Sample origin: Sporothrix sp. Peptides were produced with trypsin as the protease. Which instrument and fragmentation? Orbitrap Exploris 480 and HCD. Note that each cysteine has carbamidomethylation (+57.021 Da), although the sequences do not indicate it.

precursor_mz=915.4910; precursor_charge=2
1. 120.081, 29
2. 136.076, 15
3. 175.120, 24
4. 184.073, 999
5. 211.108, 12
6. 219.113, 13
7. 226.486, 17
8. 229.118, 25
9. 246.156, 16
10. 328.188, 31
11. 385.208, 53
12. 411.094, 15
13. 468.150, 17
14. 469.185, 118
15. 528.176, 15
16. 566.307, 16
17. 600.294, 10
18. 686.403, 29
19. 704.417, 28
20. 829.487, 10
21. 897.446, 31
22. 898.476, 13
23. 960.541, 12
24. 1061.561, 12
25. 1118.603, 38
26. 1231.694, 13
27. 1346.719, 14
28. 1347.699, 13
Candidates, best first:
1. (+42.01)-SVVGVDLGTMNTVVAVAR (prob. 0.99)
Mods: acetylation on the N-terminus
Formula: C78H136N22O26S
Monoisotopic mass: 1828.9717 Da
Precursor error: -2.3 ppm
Explained intensity: 16%
Bonds covered: 11 of 17
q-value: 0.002
Ions assigned:
175.120	y1
211.108	b2-H2O
229.118	b2
246.156	y2
328.188	b3
385.208	b4
829.487	y8
960.541	y9
1061.561	y10
1118.603	y11
1231.694	y12
1346.719	y13